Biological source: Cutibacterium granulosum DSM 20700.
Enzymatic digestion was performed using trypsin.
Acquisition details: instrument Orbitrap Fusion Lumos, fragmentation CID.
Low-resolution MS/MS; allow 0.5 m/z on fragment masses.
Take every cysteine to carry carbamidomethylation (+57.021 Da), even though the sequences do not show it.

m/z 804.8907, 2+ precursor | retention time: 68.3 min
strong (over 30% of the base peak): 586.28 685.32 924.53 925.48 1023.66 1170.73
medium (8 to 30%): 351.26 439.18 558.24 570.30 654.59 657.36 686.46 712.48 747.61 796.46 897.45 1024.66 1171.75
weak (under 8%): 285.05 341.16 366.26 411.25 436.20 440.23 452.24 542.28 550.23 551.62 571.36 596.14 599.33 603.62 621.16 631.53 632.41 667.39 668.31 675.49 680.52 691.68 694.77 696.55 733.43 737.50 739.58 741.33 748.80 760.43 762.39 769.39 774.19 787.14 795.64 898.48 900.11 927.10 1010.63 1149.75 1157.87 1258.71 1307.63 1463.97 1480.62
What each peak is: y3+ +FGK (351.26), y4+ +T (452.24), y5+ +F (599.33), y6+ +L (712.48), y8+ +PD (924.53), y9+ +V (1023.66), y10+ +F (1170.73), y11+ +H (1307.63), y11++ (654.59), y13++ +GE (747.61), b4+ (439.18), b5+ +F (586.28), b6+ +V (685.32), b8+ +PD (897.45), b9+ +L (1010.63), b11+ +FT (1258.71), b6-H2O+ (667.39), b10-H2O++ (570.30), a4+ (411.25), a5+ (558.24), a6+ (657.36), b4+ isotope (440.23), b6+ isotope (686.46), b8+ isotope (898.48), y8+ isotope (925.48), y9+ isotope (1024.66), y10+ isotope (1171.75)
Ranking:
1. DGEHFVPDLFTFGK: very high
PTMs: none; Mass error: +3.0 ppm; Backbone bonds with an ion: 9 of 13; Precursor neutral mass: 1607.767 Da; Order not shown by the fragments: G2-E3, P7-D8, F12-K14